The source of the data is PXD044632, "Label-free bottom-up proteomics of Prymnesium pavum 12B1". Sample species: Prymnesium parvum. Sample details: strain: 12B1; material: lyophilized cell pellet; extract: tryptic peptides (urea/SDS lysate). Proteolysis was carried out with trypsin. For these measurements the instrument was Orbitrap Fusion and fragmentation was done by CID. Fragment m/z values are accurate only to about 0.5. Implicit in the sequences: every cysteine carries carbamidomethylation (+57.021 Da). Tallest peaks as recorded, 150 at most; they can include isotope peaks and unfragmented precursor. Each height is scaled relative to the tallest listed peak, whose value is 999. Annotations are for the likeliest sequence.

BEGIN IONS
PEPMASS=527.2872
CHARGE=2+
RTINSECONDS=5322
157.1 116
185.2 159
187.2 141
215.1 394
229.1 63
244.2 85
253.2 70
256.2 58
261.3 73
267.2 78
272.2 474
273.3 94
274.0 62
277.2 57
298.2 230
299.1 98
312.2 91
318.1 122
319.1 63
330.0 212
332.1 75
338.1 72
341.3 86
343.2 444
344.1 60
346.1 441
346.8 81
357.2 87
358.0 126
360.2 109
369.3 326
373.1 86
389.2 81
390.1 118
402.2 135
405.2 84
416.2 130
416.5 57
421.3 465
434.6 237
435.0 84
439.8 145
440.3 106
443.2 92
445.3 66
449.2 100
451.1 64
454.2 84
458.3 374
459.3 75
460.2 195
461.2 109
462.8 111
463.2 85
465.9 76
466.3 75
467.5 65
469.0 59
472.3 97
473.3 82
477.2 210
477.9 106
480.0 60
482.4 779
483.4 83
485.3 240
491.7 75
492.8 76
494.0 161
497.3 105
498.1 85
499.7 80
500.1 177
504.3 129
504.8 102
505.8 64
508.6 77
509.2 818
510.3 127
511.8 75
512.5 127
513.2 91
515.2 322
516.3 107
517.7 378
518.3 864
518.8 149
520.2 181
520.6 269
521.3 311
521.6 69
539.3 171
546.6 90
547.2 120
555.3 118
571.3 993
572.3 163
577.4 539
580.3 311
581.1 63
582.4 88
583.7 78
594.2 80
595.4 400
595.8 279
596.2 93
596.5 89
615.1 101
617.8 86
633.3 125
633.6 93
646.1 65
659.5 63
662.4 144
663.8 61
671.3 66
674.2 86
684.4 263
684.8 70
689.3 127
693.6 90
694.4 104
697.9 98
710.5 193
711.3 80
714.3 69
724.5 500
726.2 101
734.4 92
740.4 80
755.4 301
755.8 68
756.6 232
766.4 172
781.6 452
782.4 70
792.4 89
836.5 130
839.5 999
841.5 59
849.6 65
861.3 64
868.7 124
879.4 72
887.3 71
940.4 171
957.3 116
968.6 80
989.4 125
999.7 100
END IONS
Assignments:
* 421.3 = y3
* 577.4 = y5
* 724.5 = y6
* 839.5 = y7
* 215.1 = b2
* 477.2 = b4
* 633.3 = b6
* 256.2 = y2-H2O
* 312.2 = b3-H2O
* 187.2 = a2
* 518.3 = precursor-H2O 2+
Rank 1: ITDFGVFVR (very high, 99%)
Modifications: none; Chemical formula: C50H76N12O13; Calculated mass: 1052.5655 Da; Error: -5.3 ppm; Bond coverage: 4 of 8; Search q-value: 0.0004; Protein's organism: Prymnesium parvum; Order not shown by the fragments: I1-T2, G5-V6, F7-R9